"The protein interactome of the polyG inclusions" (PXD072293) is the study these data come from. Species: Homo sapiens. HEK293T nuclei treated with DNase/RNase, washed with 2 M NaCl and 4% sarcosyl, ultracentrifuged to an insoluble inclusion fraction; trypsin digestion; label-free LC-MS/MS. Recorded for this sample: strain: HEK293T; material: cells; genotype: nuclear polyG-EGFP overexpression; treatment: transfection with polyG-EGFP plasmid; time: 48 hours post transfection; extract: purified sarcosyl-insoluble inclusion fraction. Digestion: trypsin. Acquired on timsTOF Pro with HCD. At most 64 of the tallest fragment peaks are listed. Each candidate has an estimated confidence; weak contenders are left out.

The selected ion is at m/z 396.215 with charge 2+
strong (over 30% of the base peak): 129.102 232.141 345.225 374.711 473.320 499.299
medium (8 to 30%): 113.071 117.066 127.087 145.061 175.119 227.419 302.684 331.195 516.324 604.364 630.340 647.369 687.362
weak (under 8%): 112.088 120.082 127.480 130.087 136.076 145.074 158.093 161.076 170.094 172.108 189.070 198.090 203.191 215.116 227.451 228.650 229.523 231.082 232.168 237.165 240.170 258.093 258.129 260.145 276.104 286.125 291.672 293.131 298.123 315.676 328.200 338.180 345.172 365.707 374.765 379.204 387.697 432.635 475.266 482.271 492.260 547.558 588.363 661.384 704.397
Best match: SGMK(+43.01)IGR
Estimated confidence: 45%
Alternative assignments: (+43.01)-SGMKIGR [40%]
Too few site-determining ions to place the modification firmly.
Protein: Small ribosomal subunit protein uS11 (RPS14, P62263)
Protein positions: 122-128
Taxon: Homo sapiens
Interpreted peaks, taking the likeliest candidate: 175.119 = y(1), 232.141 = y(2), 345.225 = y(3), 516.324 = y(4), 647.369 = y(5), 704.397 = y(6), 145.061 = b(2), 276.104 = b(3), 158.093 = y(1)-NH3, 215.116 = y(2)-NH3, 328.200 = y(3)-NH3, 499.299 = y(4)-NH3, 630.340 = y(5)-NH3, 315.676 = y(5)-NH3^2+, 687.362 = y(6)-NH3, 258.093 = b(3)-H2O, 117.066 = a(2), 387.697 = precursor-NH3^2+, 161.076 = internal GM-CO, 189.070 = internal GM, 112.088 = imm R-NH3